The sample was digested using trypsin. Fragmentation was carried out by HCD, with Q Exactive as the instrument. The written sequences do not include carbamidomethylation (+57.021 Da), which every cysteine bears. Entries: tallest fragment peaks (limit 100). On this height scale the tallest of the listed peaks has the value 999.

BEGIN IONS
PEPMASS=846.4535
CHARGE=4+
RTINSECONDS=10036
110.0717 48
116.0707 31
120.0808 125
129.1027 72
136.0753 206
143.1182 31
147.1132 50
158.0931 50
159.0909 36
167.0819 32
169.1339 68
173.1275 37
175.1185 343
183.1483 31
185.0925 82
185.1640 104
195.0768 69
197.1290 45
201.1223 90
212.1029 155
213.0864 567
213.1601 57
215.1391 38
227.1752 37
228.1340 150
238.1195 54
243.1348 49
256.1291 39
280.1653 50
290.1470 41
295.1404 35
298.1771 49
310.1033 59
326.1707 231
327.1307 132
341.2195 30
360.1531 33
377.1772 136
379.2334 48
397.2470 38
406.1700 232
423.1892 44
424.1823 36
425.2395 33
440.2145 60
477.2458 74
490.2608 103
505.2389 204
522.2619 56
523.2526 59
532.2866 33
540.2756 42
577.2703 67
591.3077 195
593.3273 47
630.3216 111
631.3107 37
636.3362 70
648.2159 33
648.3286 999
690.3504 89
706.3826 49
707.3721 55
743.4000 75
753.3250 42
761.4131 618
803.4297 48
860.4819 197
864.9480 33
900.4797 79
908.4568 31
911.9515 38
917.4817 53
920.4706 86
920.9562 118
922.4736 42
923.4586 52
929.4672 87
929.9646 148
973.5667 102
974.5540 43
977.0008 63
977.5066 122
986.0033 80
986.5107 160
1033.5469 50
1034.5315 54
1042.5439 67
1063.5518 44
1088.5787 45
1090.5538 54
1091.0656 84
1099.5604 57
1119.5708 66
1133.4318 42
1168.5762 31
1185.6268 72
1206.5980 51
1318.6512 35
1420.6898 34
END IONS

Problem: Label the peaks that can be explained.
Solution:
| m/z | ion |
|---|---|
| 648.3286 | y6 |
| 761.4131 | y7 |
| 213.0864 | int(PD) |
| 175.1185 | y1 |
| 326.1707 | int(PDL) |
| 860.4819 | y8 |
| 591.3077 | y5 |
| 986.5107 | b19 2+ M+1 |
| 212.1029 | int(NP) |
| 228.1340 | int(IN) |
| 929.9646 | b18 2+ M+1 |
| 377.1772 | y3 |
| 327.1307 | int(NPD) |
| 977.5066 | b19-NH3 2+ |
| 920.9562 | b18-NH3 2+ |
| 630.3216 | y6-H2O |
| 185.1640 | int(VL-CO) |
| 490.2608 | y4 |
| 973.5667 | y9 |
| 201.1223 | int(TV) |
| 690.3504 | int(PHNVEI) |
| 929.4672 | b18 2+ |
| 920.4706 | b18-H2O 2+ |
| 1091.0656 | b21-NH3 2+ |
| 185.0925 | int(PD-CO) |
| 986.0033 | b19 2+ |
| 743.4000 | y7-H2O |
| 477.2458 | int(ELPH) |
| 636.3362 | b7-NH3 |
| 577.2703 | int(PHNVE) |
| 1042.5439 | b20 2+ |
| 977.0008 | b19-H2O 2+ |
| 440.2145 | int(INPD) |
| 523.2526 | b6-NH3 |
| 213.1601 | int(VL) |
| 1099.5604 | b21 2+ |
| 522.2619 | b6-H2O |
| 707.3721 | b8-NH3 |
| 238.1195 | int(PGT-H2O) |
| 158.0931 | a2 |
| 1033.5469 | b20-H2O 2+ |
| 706.3826 | b8-H2O |
| 243.1348 | int(IE) |
| 110.0717 | imm H |
| 593.3273 | y11 2+ |
| 197.1290 | int(TL-H2O) |
| 540.2756 | b6 |
| 290.1470 | y2 |
| 256.1291 | int(PGT) |
| 215.1391 | int(TL) |
| 173.1275 | int(TV-CO) |
| 227.1752 | int(II) |
| 424.1823 | b5-NH3 |
| 425.2395 | int(PDLV) |
| 864.9480 | b17 2+ |
| 360.1531 | y3-NH3 |
| 1168.5762 | b12 |
| 341.2195 | int(IIN) |

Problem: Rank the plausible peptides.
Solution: QGPGTVLASDIELPHNVEIINPDLVLGTLSDR (0.99)

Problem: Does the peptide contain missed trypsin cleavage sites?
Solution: It has none.

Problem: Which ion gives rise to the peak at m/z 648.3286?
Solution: m/z 648.3286 is due to y6, that is, the last 6 residues (GTLSDR), charge 1+.

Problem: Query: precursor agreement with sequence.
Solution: The computed m/z is 846.4518; the error is therefore +2.0 ppm.